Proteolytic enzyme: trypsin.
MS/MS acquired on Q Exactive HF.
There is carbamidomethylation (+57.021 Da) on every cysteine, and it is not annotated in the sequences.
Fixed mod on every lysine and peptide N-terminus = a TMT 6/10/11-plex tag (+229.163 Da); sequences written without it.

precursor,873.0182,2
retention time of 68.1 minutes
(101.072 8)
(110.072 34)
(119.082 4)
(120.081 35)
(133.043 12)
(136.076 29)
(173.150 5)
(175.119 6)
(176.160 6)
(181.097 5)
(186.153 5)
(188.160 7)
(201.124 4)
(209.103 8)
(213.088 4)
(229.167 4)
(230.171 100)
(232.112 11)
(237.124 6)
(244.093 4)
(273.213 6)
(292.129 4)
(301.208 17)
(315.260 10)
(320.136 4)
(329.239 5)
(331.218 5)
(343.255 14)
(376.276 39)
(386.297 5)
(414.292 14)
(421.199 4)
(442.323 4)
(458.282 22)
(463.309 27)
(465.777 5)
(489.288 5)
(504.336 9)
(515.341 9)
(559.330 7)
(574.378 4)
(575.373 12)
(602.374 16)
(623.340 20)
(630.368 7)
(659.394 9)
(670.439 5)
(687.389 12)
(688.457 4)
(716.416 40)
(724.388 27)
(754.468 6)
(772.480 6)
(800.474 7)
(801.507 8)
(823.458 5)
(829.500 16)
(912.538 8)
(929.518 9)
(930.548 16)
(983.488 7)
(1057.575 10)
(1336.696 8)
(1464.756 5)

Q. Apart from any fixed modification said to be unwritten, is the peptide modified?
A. Modifications to report: none.

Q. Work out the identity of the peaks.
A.
m/z 230.171: tag ion
m/z 376.276: y1
m/z 458.282: b2
m/z 602.374: a4
m/z 343.255: b1
m/z 687.389: b5
m/z 575.373: y3
m/z 315.260: a1
m/z 1057.575: b8
m/z 504.336: y2
m/z 659.394: a5
m/z 929.518: b7
m/z 101.072: imm(Q)
m/z 559.330: b3
m/z 630.368: b4
m/z 800.474: b6
m/z 772.480: a6
m/z 688.457: y4

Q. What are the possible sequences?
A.
1. LDTAGLEQLAQK - very high

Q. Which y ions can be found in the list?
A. y1, y2, y3 and y4.